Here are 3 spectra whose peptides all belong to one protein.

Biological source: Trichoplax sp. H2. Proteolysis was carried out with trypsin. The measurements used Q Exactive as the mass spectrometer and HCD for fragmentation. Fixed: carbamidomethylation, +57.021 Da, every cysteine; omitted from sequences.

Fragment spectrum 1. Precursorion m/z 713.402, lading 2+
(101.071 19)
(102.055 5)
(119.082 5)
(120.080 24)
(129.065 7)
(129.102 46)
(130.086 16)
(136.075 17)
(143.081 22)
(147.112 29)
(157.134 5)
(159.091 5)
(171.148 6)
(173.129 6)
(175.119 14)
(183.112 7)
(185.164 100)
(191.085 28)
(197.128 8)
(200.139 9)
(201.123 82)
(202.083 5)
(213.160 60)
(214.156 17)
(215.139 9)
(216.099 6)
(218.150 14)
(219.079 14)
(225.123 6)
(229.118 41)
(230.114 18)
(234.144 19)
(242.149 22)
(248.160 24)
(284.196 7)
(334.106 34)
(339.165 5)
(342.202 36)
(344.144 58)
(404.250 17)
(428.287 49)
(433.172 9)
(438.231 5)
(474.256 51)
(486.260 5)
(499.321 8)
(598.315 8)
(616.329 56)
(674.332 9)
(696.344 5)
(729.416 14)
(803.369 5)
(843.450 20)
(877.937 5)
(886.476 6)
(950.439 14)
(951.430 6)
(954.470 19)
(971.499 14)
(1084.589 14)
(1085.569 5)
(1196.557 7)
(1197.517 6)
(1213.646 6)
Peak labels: Q immonium 101.071, E immonium 102.055, y1-18 129.102, y1-17 130.086, y1 147.112, a2 185.164, b2 213.160, y2 234.144, b3 342.202, y4 404.250, y9(2+) 486.260, y6-18 598.315, y6 616.329, y7 729.416, y8 843.450, y10 1084.589, y11 1213.646
Likeliest peptide: IVELQNLPDGLSK
Certainty: high
Another precursor seems to contribute: SMDVVSNASCTTNCLAPLAK [z=3] - y2 218.150, b2 219.079, b3 334.106, y4 428.287, b4 433.172, y5 499.321, y8 886.476

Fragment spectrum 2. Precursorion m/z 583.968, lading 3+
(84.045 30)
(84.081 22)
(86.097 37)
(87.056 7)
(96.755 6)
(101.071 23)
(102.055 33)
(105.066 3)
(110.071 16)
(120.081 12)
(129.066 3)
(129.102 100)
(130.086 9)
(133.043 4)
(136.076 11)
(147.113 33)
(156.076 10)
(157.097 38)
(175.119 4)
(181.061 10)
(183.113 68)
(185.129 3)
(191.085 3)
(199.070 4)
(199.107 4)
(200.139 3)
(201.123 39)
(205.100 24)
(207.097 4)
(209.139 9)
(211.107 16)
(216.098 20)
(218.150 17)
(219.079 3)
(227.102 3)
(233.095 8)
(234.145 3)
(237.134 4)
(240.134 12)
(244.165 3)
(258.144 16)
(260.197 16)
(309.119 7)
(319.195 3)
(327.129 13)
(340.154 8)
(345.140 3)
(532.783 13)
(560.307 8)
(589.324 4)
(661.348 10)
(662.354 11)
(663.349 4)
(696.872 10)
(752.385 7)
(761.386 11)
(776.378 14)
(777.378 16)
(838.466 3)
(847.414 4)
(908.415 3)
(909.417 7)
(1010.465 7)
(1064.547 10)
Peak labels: E-18 immonium 84.045, K-17 immonium 84.081, L/I immonium 86.097, Q immonium 101.071, a1 102.055, y1-18 129.102, y1-17 130.086, Y immonium 136.076, y1 147.113, y2-18 200.139, a2 201.123, b2-18 211.107, y2 218.150, int. ESQ-18 327.129, b3-18 340.154, int. ESQ 345.140, y9(2+) 532.783, y10(2+) 589.324, y12(2+) 696.872, y13-18(2+) 752.385, y13(2+) 761.386, y7 838.466, y9 1064.547
Likeliest peptide: EVESQLPEKTEYVAK
Certainty: high
Another precursor seems to contribute: GVTMDTGGADLK [z=2] - b2 157.097, b3 258.144, y2 260.197, y6 560.307, y7 661.348, y8 776.378

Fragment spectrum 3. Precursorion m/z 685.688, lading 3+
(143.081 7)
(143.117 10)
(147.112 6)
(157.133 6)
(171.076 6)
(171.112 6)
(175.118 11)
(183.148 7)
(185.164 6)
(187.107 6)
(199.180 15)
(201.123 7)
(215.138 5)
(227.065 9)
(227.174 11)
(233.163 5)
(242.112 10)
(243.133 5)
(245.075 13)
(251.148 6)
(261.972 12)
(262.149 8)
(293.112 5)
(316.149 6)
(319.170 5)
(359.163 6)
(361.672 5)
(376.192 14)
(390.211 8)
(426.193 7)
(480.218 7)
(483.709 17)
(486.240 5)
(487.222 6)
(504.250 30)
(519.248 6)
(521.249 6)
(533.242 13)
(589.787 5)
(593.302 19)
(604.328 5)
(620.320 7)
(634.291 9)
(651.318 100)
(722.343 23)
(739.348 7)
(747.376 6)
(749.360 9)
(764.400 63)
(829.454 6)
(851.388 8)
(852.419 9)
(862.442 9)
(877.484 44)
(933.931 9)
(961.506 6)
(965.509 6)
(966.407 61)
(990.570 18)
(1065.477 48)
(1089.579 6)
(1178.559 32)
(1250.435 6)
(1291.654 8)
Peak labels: y1 175.118, int. LL-28 199.180, int. LE-28 215.138, int. ED-18 227.065, int. LL 227.174, int. LE 243.133, int. ED 245.075, b2 251.148, y2 262.149, y3-17 359.163, b6(2+) 361.672, y3 376.192, b7(2+) 426.193, b4 480.218, b8(2+) 483.709, y4-18 486.240, y4-17 487.222, y4 504.250, b9(2+) 533.242, b10(2+) 589.787, b5 593.302, y5-17 634.291, y5 651.318, b6 722.343, y6-17 747.376, y6 764.400, b7 851.388, y7 877.484, b8 966.407, y8 990.570, b9 1065.477, b10 1178.559, b11 1291.654
Likeliest peptide: HIDNLEEDVLLLFQNSR
Certainty: high

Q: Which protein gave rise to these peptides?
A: Uncharacterized protein (TRIADDRAFT_58909, B3S405, Trichoplax adhaerens).

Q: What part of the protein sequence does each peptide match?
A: IVELQNLPDGLSK (228-240), EVESQLPEKTEYVAK (766-780), HIDNLEEDVLLLFQNSR (1241-1257).

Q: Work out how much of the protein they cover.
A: Coverage 3% (45/1351 residues).